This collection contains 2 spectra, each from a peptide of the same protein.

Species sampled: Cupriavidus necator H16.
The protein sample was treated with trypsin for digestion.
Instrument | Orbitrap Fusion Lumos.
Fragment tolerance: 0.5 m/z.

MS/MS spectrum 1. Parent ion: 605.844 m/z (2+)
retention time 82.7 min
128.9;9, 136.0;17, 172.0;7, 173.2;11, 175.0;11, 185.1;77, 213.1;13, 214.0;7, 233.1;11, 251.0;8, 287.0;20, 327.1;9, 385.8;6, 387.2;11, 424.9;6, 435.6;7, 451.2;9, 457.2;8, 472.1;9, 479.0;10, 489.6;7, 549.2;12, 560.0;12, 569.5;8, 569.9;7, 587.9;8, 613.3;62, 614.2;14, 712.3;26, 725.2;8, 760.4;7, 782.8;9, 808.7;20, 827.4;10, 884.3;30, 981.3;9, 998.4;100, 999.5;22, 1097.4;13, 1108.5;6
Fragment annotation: 175.0 [y1 +R], 387.2 [y3 +VL], 613.3 [y5 +PE], 712.3 [y6 +V], 827.4 [y7 +D], 884.3 [y8 +G], 998.4 [y9 +N], 1097.4 [y10 +V], 549.2 [y10^2], 213.1 [b2 +IV], 327.1 [b3 +N], 185.1 [a2], 614.2 [y5 M+1], 999.5 [y9 M+1]
Match: IVNGDVPEVLR 99%

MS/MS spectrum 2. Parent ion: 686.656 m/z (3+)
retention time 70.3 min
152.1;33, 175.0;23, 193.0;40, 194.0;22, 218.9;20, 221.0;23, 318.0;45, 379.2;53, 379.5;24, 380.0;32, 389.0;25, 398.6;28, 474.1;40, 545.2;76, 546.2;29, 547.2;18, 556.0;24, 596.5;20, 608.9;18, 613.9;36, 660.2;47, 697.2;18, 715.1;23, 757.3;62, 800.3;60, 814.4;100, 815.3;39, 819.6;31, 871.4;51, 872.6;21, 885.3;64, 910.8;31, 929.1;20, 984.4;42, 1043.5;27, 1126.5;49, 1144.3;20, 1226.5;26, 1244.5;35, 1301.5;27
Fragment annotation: 175.0 [y1 +R], 474.1 [y4 +AID], 545.2 [y5 +A], 660.2 [y6 +D], 757.3 [y7 +P], 379.2 [y7^2], 814.4 [y8 +G], 885.3 [y9 +A], 1043.5 [y11 +GT], 1144.3 [y12 +T], 221.0 [b2 +GY], 1244.5 [b12], 1301.5 [b13 +G], 697.2 [b6-H2O], 1226.5 [b12-H2O], 193.0 [a2], 546.2 [y5 M+1], 815.3 [y8 M+1]
Match: GYIDEHAQTGTAGPDAAIDR 99%

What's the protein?
ATP-dependent Clp protease ATP-binding subunit (clpC2, Q0K1F3).

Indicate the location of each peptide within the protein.
GYIDEHAQTGTAGPDAAIDR (145-164), IVNGDVPEVLR (309-319).

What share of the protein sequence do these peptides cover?
Sequence coverage is 3% (31 of 924 residues).